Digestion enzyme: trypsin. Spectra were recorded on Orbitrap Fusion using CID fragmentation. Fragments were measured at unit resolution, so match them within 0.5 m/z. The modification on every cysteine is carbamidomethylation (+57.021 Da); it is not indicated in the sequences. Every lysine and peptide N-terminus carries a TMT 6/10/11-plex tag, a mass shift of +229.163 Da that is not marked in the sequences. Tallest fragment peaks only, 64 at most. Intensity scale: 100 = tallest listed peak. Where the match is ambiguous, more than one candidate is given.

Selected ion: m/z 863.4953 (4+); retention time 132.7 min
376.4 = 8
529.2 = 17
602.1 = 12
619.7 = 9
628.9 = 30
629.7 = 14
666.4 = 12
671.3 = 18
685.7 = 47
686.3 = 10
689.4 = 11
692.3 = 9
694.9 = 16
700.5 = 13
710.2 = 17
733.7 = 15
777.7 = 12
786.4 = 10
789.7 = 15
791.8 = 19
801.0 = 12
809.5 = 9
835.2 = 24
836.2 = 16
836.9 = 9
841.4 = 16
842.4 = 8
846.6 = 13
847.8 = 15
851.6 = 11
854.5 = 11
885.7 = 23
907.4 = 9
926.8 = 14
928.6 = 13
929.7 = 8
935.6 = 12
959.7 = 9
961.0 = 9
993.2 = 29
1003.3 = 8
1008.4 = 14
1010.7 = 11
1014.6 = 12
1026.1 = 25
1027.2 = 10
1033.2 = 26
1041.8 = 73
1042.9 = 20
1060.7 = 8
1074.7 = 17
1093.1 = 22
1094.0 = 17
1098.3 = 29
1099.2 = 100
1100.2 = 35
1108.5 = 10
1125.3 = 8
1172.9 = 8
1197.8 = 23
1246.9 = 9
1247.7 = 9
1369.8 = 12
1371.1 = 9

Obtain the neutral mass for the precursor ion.
Neutral mass = 4 × (m/z − 1.00728) = 3449.952 Da.

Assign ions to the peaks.
376.4 [y1 +K], 846.6 [y3 +LK], 959.7 [y4 +I], 602.1 [y6++ +NE], 885.7 [y11++], 993.2 [y13++ +SQ], 1041.8 [y14++ +P], 694.9 [y14+++], 1098.3 [y15++ +L], 628.9 [b9++], 1369.8 [b10 +L], 685.7 [b10++], 777.7 [b12++ +PS], 841.4 [b13++ +Q], 935.6 [b15++ +TS], 1060.7 [b17++ +YS], 1125.3 [b18++ +E], 1246.9 [b20++ +NE], 700.5 [b4-NH3]

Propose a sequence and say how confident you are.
{"SMLRPLELSLPSQTSYSENEILKK": "99%"}

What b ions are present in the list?
b9, b10, b12, b13, b15, b17, b18 and b20.

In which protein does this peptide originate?
Uveal autoantigen with coiled-coil domains and ankyrin repeats (UACA, Q9BZF9), residues 421 to 444.

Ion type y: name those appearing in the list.
y1, y3, y4, y6, y11, y13, y14 and y15.